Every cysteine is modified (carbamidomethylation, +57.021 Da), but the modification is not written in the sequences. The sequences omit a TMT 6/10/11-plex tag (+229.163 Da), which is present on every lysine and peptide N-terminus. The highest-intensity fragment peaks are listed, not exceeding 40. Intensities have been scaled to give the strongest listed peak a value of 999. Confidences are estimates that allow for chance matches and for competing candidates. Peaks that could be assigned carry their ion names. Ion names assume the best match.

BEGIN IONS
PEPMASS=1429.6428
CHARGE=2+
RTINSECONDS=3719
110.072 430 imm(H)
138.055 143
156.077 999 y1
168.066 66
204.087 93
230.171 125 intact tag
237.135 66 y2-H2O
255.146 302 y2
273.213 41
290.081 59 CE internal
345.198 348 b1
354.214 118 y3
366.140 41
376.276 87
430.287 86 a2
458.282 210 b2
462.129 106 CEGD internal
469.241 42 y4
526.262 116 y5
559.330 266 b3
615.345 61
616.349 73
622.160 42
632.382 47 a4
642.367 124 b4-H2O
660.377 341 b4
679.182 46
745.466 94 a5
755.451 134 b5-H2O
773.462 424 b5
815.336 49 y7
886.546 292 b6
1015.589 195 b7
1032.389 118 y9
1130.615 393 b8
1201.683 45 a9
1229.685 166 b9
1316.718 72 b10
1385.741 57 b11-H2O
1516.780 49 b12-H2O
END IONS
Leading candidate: DLTTLLEDVSSMYEGCCEGDVVH [99%]
Modified residues: only the fixed ones; Chemical formula: C116[13C]4H189N28[15N]O45S3; Calculated mass: 2857.2659 Da; Explained intensity: 89%; Protein: Afamin (Afm, O89020); Location: 254-276; Precursor neutral mass: 2857.271 Da; Termini: one end was not made by the enzyme; Order not shown by the fragments: S11-E14, G15-C16, C17-E18

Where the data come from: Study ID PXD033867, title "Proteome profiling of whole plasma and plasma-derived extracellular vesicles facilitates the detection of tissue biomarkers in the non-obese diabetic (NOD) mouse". Organism: Mus musculus. Recorded for this sample: strain: NOD; fraction: HiRIEF fraction 01. The proteins were cleaved with trypsin. Setup: Q Exactive HF, HCD.